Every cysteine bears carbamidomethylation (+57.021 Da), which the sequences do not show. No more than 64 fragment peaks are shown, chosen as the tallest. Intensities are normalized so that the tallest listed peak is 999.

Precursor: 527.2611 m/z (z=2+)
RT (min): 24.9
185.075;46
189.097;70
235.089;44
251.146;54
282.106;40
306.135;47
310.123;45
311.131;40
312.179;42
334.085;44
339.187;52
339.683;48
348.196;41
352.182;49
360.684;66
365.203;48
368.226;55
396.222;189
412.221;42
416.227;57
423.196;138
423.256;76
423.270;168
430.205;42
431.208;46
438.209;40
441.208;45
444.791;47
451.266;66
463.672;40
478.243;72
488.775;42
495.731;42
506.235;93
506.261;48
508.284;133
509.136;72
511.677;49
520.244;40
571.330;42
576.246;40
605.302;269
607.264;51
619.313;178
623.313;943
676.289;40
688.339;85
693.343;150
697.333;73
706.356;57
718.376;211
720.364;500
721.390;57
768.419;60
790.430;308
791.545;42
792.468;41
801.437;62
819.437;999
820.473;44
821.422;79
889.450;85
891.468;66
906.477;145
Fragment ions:
235.089 y2 +SE
431.208 y4 +PV
451.266 b4
508.284 b5 +G
623.313 b6 +D
720.364 b7 +P
360.684 b7(2+)
819.437 b8 +V
906.477 b9 +S
605.302 b6-H2O
801.437 b8-H2O
423.270 a4
423.196 LHGD internal
First choice: SILHGDPVSE (95%)
Modifications: none; Chemical formula: C45H72N12O17; Theoretical neutral mass: 1052.5138 Da; Precursor error: -5.9 ppm; Explained intensity: 51%; Bond coverage: 6 of 9; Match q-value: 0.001

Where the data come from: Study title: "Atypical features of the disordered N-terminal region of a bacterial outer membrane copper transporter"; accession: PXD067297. Taxon: Caulobacter vibrioides NA1000. The digestion used trypsin. Recorded on timsTOF Pro.